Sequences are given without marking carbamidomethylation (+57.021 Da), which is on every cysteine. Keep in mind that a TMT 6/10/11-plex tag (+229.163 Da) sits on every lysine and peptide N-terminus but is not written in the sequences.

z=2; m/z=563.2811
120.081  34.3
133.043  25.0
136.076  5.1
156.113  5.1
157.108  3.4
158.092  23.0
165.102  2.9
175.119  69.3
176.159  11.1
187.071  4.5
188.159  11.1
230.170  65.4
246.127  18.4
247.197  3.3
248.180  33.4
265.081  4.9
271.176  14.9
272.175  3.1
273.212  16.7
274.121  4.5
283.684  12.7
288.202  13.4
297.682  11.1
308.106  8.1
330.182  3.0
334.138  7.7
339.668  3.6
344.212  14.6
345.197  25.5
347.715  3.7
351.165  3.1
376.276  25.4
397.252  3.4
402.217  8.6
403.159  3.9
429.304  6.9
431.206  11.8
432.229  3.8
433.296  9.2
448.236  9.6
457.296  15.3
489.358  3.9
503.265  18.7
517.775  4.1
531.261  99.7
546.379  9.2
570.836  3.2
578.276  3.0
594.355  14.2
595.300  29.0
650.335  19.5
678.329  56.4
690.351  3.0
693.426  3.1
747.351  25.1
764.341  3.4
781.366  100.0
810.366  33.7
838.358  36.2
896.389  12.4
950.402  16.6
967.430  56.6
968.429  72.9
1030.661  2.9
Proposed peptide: DGEFCLR (prob. 99%)
Modified residues: only the fixed ones; Theoretical neutral mass: 1124.5487 Da; Error: -1.0 ppm; Cleavages seen: 6 of 6; Protein match: Calpain-8 (CAPN8, A6NHC0); Taxon: Homo sapiens; Order not fixed by the main ion series: none
Ion assignments: 175.12 = y1+, 288.20 = y2+, 448.24 = y3+, 595.30 = y4+, 781.37 = y6+, 345.20 = b1+, 402.22 = b2+, 531.26 = b3+, 678.33 = b4+, 838.36 = b5+, 157.11 = y1-H2O+, 158.09 = y1-NH3+, 271.18 = y2-NH3+, 431.21 = y3-NH3+, 578.28 = y4-NH3+, 764.34 = y6-NH3+, 503.27 = a3+, 650.34 = a4+, 810.37 = a5+, 187.07 = int. GE, 246.13 = int. CL-CO, 274.12 = int. CL, 308.11 = int. FC, 334.14 = int. GEF, 120.08 = F immonium, 133.04 = C(cam) immonium, 230.17 = intact tag

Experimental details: The biological source of the sample is Homo sapiens. Experimental condition: material: lung tissue; clinical group: never-smoker lung adenocarcinoma without EGFR or ALK alteration; extract: tryptic peptides, high-pH reversed-phase fraction, global proteome; fraction: 22. Digested with trypsin. Fragment spectra were generated by HCD and measured on Q Exactive.